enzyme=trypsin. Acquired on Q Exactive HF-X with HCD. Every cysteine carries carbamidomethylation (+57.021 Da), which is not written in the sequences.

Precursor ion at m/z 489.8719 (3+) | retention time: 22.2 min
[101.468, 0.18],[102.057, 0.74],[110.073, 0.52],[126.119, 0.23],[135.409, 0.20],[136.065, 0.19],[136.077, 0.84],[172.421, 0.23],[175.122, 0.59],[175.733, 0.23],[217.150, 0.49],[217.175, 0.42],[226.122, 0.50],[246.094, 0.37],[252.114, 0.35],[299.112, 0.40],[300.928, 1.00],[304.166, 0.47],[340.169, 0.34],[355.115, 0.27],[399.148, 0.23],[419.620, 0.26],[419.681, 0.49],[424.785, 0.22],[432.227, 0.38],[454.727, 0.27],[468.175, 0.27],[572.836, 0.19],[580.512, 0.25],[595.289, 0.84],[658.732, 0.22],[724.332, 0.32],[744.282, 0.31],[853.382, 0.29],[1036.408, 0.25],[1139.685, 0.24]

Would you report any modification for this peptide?
Yes - oxidation on M3.

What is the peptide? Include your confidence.
HNM[+15.9949]SEEEYQER
Reliability: very high, 99%
Lower-ranked matches: -

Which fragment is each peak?
m/z 595.289: y4
m/z 136.077: immonium Y
m/z 102.057: immonium E
m/z 175.122: y1
m/z 110.073: immonium H
m/z 304.166: y2
m/z 299.112: b5-H2O²⁺
m/z 432.227: y3
m/z 252.114: b2
m/z 724.332: y5
m/z 744.282: b6
m/z 853.382: y6
m/z 468.175: b4-H2O
m/z 399.148: b3